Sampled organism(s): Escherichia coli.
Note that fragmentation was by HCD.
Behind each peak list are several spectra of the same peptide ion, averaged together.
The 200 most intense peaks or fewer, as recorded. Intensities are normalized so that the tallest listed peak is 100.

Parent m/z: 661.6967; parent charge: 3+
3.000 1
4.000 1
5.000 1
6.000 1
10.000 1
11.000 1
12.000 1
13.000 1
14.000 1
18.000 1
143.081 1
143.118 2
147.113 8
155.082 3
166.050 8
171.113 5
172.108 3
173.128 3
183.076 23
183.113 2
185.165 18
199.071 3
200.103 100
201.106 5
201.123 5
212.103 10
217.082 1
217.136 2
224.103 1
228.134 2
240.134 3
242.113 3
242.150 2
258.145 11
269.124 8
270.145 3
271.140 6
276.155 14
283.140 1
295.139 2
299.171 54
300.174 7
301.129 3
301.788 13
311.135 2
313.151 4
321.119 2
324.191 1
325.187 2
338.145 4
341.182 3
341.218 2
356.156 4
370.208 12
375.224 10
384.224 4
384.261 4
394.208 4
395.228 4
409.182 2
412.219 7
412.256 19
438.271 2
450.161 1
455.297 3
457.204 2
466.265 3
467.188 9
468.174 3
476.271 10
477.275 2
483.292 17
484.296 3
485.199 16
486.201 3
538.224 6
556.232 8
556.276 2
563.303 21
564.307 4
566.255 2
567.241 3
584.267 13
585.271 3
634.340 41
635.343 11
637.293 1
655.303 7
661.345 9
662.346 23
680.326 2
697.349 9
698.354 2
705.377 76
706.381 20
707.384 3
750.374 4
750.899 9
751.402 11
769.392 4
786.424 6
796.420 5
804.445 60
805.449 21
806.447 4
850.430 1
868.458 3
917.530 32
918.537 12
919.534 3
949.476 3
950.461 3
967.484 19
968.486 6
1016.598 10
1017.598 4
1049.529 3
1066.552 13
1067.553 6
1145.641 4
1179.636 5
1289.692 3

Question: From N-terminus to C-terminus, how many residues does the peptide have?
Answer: It contains 20 residues.

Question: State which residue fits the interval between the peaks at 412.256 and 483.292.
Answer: Observed 71.036, residue mass 71.037, matched to alanine (A).

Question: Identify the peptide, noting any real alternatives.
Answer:
1. AQVIAPNGSEVLVAASTVEK: confident

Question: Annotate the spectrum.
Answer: 143.081 [internal AA]; 143.118 [internal VA-CO]; 147.113 [y1+]; 171.113 [internal VA]; 172.108 [a2+]; 173.128 [internal TV-CO]; 183.076 [b2-NH3+]; 183.113 [internal TV-H2O]; 199.071 [internal SE-H2O]; 200.103 [b2+]; 201.106 [b2+ isotope]; 201.123 [internal TV]; 212.103 [internal PN]; 217.082 [internal SE]; 228.134 [internal QV]; 242.150 [internal VAA]; 258.145 [y2-H2O+]; 269.124 [internal PNG]; 276.155 [y2+]; 283.140 [internal APN]; 299.171 [b3+]; 300.174 [b3+ isotope]; 341.218 [internal QVI]; 356.156 [internal PNGS]; 375.224 [y3+]; 384.261 [a4+]; 395.228 [b4-NH3+]; 412.256 [b4+]; 455.297 [a5+]; 466.265 [b5-NH3+]; 476.271 [y4+]; 477.275 [y4+ isotope]; 483.292 [b5+]; 484.296 [b5+ isotope]; 485.199 [internal PNGSE]; 486.201 [internal PNGSE isotope]; 563.303 [y5+]; 564.307 [y5+ isotope]; 584.267 [internal PNGSEV]; 585.271 [internal PNGSEV isotope]; 634.340 [y6+]; 635.343 [y6+ isotope]; 705.377 [y7+]; 706.381 [y7+ isotope]; 707.384 [y7+ 2nd isotope]; 750.899 [y15++]; 751.402 [b8+]; 786.424 [y16++]; 804.445 [y8+]; 805.449 [y8+ isotope]; 806.447 [y8+ 2nd isotope]; 917.530 [y9+]; 918.537 [y9+ isotope]; 919.534 [y9+ 2nd isotope]; 949.476 [b10-H2O+]; 950.461 [b10-NH3+]; 967.484 [b10+]; 968.486 [b10+ isotope]; 1016.598 [y10+]; 1017.598 [y10+ isotope]; 1049.529 [b11-NH3+]; 1066.552 [b11+]; 1067.553 [b11+ isotope]; 1145.641 [y11+]; 1179.636 [b12+]; 1289.692 [y13+]

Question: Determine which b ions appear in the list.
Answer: b2, b3, b4, b5, b8, b10, b11 and b12.

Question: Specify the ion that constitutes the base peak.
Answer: The ion b2+ gives the peak at m/z 200.103; it corresponds to the first 2 residues (AQ), charge 1+.